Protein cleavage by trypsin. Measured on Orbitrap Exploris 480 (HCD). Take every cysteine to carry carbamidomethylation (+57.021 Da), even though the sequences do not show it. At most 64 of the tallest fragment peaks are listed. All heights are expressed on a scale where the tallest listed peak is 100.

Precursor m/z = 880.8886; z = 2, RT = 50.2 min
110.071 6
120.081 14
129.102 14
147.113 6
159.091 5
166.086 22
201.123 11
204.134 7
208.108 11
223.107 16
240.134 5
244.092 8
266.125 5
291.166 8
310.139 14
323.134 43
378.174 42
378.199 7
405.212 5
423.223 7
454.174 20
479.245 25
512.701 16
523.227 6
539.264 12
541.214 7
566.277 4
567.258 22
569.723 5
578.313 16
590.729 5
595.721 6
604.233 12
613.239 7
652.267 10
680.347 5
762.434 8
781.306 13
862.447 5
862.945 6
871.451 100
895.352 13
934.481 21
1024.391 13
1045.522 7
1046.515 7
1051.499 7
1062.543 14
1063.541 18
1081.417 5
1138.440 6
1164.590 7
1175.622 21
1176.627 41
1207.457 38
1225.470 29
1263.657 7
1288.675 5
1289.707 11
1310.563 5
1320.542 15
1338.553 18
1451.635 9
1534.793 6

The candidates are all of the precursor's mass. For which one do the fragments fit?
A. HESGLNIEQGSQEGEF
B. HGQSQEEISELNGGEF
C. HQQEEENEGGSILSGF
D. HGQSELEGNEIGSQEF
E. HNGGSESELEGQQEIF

C fits best. Matched b and y ion counts: 1 for A, 1 for B, 19 for C, 1 for D and 1 for E.

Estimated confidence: near certain
Peak labels: 166.086 -> y1, 223.107 -> y2, 310.139 -> y3, 423.223 -> y4, 266.125 -> b2, 523.227 -> b4, 652.267 -> b5, 781.306 -> b6, 895.352 -> b7, 1024.391 -> b8, 512.701 -> b8(2+), 1081.417 -> b9, 541.214 -> b9(2+), 1138.440 -> b10, 569.723 -> b10(2+), 1225.470 -> b11, 613.239 -> b11(2+), 1338.553 -> b12, 1451.635 -> b13, 405.212 -> y4-18, 1207.457 -> b11-18, 604.233 -> b11-18(2+), 1320.542 -> b12-18, 1310.563 -> a12, 244.092 -> int(EGG), 110.071 -> Imm-H, 120.081 -> Imm-F